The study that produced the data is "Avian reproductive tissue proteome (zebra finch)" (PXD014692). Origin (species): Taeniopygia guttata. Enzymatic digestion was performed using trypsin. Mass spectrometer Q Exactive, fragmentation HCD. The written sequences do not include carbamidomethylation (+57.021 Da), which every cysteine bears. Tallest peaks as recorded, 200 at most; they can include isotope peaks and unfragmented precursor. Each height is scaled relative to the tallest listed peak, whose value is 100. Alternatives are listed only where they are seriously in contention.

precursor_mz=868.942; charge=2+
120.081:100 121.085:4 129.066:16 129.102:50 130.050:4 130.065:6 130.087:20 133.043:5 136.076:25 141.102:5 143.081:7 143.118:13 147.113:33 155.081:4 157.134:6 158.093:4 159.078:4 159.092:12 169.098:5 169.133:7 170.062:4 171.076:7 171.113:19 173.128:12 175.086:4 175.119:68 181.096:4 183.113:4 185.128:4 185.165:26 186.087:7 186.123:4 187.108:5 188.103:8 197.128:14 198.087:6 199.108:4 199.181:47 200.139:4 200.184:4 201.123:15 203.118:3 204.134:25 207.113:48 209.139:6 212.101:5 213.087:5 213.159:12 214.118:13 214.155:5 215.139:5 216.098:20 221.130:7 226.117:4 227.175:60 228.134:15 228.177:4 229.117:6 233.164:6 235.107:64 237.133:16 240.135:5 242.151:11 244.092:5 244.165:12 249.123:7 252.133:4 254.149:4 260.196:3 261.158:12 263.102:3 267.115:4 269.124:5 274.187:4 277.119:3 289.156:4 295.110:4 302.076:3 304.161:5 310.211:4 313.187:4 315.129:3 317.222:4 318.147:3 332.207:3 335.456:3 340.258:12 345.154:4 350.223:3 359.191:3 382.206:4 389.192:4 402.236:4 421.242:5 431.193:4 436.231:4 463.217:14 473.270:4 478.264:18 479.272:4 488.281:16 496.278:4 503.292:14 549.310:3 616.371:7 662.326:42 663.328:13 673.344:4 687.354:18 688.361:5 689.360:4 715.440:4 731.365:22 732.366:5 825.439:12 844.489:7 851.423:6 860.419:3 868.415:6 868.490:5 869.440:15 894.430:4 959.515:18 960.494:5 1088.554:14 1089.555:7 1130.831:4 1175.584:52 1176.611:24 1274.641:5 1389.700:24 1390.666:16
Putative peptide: SFIDVSEDEVIQTVR [high]
Modified residues: none | Chemical formula: C75H121N19O28 | Monoisotopic mass: 1735.8628 Da | Cleavages seen: 12 of 14 | From protein: Metadherin (MTDH, A0A674HF92) | Location: 140-154 | Neutral mass: 1735.869 Da | Residues whose order the peaks leave open: S1-F2, Q12-T13
Peaks accounted for:
y1 +R 175.119
y2 +V 274.187
y4 +QT 503.292
y5 +I 616.371
y6 +V 715.440
y7 +E 844.489
y8 +D 959.515
y9 +E 1088.554
y10 +S 1175.584
y11 +V 1274.641
y12 +D 1389.700
b2 +SF 235.107
b4 +ID 463.217
y1-NH3 158.093
a2 207.113
precursor-NH3++ 860.419
imm(F) 120.081
imm(F) isotope 121.085
y9 isotope 1089.555